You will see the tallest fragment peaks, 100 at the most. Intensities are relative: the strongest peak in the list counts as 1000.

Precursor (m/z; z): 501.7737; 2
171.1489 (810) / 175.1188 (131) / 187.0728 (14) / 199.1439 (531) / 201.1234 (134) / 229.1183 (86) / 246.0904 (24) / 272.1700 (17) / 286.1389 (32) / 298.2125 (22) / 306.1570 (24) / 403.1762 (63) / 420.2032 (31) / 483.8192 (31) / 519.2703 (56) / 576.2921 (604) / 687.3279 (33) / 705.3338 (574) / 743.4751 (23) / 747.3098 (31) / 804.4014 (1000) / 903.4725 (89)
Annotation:
171.1489	a2
175.1188	y1
187.0728	internal EG
199.1439	b2
201.1234	internal VE-CO
229.1183	internal VE
246.0904	internal NM
286.1389	internal VEG
298.2125	b3
306.1570	y2
403.1762	y3-NH3
420.2032	y3
519.2703	y4
576.2921	y5
687.3279	y6-H2O
705.3338	y6
804.4014	y7
903.4725	y8
Possible sequences: {"VVVEGVNMR": "firm"}
PTMs: none
Molecular formula: C42H75N13O13S
Calculated monoisotopic mass: 1001.5328 Da
Precursor error: +0.0 ppm
Matched intensity: 98%
Bonds covered: 8 of 8
Stretches of unproven order: none

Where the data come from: The sample was digested using trypsin. Instrument used: Q Exactive.